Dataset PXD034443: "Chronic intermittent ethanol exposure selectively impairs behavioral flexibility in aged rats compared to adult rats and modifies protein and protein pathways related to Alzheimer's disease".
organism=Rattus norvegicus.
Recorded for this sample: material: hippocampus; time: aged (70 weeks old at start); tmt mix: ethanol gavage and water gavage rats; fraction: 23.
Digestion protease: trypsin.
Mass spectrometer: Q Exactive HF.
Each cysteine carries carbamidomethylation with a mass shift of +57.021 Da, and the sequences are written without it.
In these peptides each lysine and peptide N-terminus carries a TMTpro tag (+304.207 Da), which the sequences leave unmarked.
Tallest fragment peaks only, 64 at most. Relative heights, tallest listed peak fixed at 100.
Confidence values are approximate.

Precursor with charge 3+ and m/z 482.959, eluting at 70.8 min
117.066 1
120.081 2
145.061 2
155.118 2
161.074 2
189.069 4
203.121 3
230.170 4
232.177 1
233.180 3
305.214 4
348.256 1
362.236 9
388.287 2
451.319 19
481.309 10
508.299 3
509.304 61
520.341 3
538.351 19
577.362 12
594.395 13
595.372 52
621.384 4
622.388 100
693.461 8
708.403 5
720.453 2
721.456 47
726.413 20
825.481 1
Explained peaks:
117.066	internal GS-CO
120.081	immonium F
145.061	internal GS
161.074	internal MG-CO
189.069	internal MG
305.214	intact tag
362.236	b1
451.319	y1
481.309	a2
509.304	b2
520.341	y2-H2O
538.351	y2
577.362	y3-H2O
594.395	a3
595.372	y3
622.388	b3
693.461	a4
708.403	y4-H2O
721.456	b4
726.413	y4
825.481	y5
Proposed sequence: GFLVMGSK
Match confidence: almost certain, 99%
Theoretical neutral mass: 1445.8562 Da | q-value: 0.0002 | Order not shown by the fragments: none